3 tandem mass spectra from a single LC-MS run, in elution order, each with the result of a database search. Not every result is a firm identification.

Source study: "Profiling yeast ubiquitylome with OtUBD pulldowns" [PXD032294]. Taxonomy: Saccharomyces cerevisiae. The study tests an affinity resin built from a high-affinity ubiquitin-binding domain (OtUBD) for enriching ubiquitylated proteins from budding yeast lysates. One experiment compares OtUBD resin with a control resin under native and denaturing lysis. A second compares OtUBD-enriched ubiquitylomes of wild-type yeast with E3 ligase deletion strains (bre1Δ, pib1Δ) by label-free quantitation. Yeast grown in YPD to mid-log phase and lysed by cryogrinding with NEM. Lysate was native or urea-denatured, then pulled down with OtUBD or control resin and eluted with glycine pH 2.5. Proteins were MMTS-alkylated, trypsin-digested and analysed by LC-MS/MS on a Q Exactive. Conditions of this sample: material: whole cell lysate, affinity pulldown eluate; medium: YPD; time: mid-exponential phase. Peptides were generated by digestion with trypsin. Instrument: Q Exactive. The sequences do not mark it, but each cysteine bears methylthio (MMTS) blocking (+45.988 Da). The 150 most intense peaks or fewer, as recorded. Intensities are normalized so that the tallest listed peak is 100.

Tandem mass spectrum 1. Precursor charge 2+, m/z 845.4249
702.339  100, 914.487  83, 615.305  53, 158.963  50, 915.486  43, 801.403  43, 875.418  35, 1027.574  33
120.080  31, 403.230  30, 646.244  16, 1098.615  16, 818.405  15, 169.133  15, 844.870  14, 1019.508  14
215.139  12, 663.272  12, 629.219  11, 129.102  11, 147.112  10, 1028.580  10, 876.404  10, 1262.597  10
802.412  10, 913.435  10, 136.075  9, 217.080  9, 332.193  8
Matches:
1. TDFNNAILVSPDAGGAK | 0.99
Mods: none | Calculated mass: 1688.8370 Da | Explained intensity: 72% | Protein's organism: Saccharomyces cerevisiae
Explained peaks:
ion	m/z
y8	702.339
y10	914.487
y7	615.305
y10 M+1	915.486
y9	801.403
y11	1027.574
F immonium	120.080
y5	403.230
b6-NH3	646.244
y12	1098.615
b6	663.272
y1-H2O	129.102
y1	147.112
y11 M+1	1028.580
y9 M+1	802.412
b2	217.080
y4	332.193

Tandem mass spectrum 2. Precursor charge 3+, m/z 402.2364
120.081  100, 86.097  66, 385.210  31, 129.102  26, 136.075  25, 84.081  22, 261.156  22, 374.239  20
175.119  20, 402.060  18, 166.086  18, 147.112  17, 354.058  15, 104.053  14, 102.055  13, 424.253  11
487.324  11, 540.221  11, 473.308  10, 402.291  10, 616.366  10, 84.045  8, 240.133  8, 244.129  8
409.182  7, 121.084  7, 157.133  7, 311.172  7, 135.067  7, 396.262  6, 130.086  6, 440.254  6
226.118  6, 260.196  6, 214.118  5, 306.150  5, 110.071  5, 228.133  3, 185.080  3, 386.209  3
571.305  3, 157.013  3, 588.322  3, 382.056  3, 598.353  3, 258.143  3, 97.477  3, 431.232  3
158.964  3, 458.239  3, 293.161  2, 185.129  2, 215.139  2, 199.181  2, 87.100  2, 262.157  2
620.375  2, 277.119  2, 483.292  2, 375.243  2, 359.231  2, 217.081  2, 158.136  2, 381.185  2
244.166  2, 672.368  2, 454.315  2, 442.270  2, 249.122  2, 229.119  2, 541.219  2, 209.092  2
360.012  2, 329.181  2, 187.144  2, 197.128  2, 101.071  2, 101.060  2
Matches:
1. EKAIFEILNK | 0.99
Mods: none | Calculated mass: 1203.6863 Da | Explained intensity: 58% | Protein's organism: Saccharomyces cerevisiae
Explained peaks:
ion	m/z
F immonium	120.081
L/I immonium	86.097
y1-H2O	129.102
K-NH3 immonium	84.081
y2	261.156
y3	374.239
y1	147.112
a1	102.055
b4-H2O	424.253
y4	487.324
y5	616.366
E-H2O immonium	84.045
b2-H2O	240.133
y2-NH3	244.129
F immonium M+1	121.084
int. AI-CO	157.133
b3-H2O	311.172
y1-NH3	130.086
int. LN	228.133
y5-H2O	598.353
b2	258.143
int. AI	185.129
L/I immonium M+1	87.100
y2 M+1	262.157
int. FE	277.119
y3 M+1	375.243
int. AI-CO M+1	158.136
y4 2+	244.166
b4	442.270
int. FE-CO	249.122
b3	329.181

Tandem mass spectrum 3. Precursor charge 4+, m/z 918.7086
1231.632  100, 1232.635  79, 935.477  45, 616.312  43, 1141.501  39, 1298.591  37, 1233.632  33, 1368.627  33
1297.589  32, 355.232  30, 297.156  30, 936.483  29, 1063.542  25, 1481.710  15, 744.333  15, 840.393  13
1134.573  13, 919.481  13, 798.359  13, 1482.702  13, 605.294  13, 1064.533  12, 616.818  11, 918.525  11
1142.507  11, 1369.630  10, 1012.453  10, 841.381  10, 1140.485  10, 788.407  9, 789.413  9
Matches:
1. VYDNLDEILNDPHVDYIDALLPAQFNADIVEK | 0.60
Explained peaks:
ion	m/z
y11	1231.632
y11 M+1	1232.635
y8	935.477
y11 2+	616.312
y11 M+2	1233.632
int. PAQ	297.156
y8 M+1	936.483
y9	1063.542
y10	1134.573
b5	605.294
y11 2+ M+1	616.818
y7	788.407
y7 M+1	789.413